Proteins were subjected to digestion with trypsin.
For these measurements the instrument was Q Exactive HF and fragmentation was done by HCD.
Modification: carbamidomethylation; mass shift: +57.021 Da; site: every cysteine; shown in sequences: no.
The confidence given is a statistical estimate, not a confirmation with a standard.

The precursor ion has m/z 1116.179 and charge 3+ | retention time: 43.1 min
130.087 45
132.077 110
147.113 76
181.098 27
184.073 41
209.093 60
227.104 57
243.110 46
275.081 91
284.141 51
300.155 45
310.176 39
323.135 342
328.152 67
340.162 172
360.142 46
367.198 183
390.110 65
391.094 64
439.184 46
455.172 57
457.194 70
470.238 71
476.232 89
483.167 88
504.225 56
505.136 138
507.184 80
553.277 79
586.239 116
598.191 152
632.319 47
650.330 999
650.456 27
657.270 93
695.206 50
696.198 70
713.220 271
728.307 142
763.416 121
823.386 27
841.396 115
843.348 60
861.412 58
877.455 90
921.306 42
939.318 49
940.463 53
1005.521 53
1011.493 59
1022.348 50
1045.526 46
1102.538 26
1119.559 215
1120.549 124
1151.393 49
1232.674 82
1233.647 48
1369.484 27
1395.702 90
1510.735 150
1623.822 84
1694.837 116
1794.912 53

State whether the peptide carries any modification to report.
The answer is yes: cyclisation to pyroglutamate on the N-terminus.

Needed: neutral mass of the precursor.
That works out to 3345.515 Da: (m/z − 1.00728) × 3.

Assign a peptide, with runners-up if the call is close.
#1 (pyro)-QPNCDDPETEEAALVAIDYINQNLPWGYK (confidence 0.99)

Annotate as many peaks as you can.
y1-NH3+ = 130.087; y1+ = 147.113; a2+ = 181.098; b2+ = 209.093; internal PE = 227.104; internal NQ = 243.110; internal NC = 275.081; internal PW = 284.141; internal AID = 300.155; y2+ = 310.176; b3+ = 323.135; internal PET = 328.152; internal ETE = 360.142; y3+ = 367.198; internal NCD = 390.110; internal CDD = 391.094; a4+ = 455.172; internal PETE = 457.194; internal INQN = 470.238; b4+ = 483.167; internal PWGY = 504.225; internal NCDD = 505.136; y4+ = 553.277; internal PETEE = 586.239; b5+ = 598.191; y5+ = 650.330; internal PETEEA = 657.270; b6-H2O+ = 695.206; b6-NH3+ = 696.198; b6+ = 713.220; y6+ = 763.416; y7+ = 877.455; b8-H2O+ = 921.306; b8+ = 939.318; y8+ = 1005.521; b9-H2O+ = 1022.348; y9-NH3+ = 1102.538; y9+ = 1119.559; b10-H2O+ = 1151.393; b12+ = 1369.484; y11+ = 1395.702; y12+ = 1510.735; y13+ = 1623.822; y14+ = 1694.837

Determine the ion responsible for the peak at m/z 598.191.
m/z 598.191 is b5+: the first 5 residues (QPNCD), charge 1+.

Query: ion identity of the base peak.
The peak at m/z 650.330 is assigned to y5+, which represents the last 5 residues (PWGYK), charge 1+.

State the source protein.
Alpha-2-HS-glycoprotein (AHSG, P02765), residues 29 to 57.

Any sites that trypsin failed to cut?
No.